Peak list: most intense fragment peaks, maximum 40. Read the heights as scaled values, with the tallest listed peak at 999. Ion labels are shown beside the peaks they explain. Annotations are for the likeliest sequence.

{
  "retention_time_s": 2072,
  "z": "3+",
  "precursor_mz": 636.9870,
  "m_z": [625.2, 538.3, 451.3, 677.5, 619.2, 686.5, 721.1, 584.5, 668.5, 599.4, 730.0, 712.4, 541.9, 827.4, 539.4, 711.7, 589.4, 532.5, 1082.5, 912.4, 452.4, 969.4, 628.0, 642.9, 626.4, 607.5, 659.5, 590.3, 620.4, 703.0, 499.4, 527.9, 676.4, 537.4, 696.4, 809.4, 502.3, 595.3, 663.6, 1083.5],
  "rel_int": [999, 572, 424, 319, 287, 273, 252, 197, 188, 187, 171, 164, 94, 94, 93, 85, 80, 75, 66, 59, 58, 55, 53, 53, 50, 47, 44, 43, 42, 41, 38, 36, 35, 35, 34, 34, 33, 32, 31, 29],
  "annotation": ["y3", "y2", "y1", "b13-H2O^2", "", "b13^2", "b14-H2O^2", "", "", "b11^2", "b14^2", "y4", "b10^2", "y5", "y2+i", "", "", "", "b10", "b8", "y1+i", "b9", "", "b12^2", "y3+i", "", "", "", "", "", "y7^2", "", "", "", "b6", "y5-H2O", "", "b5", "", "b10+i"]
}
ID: VHTQETSEGLDSSSK[+304.2071]
Assignment confidence: secure, 99%
Chemical formula: C72[13C]7H130N20[15N]2O32
Monoisotopic mass: 1907.9397 Da
Explained intensity: 75%
Bonds covered: 9 of 14
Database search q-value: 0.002
Protein's organism: Homo sapiens
Order taken from the database: V1-E5, S7-E8

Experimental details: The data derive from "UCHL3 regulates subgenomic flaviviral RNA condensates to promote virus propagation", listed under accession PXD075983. Sample organism: Homo sapiens. Sample conditions: strain: HEK293; material: streptavidin pulldown of cell lysate; extract: biotinylated proteins (BASU proximity labelling, streptavidin enrichment); mixed conditions: ZIKV sfRNA-BoxB or control RNA motif, Zika virus or mock infection. Cleavage enzyme: trypsin. The mass spectrometer used was Q Exactive HF, with CID as the fragmentation method. Fragments were measured at unit resolution, so match them within 0.5 m/z.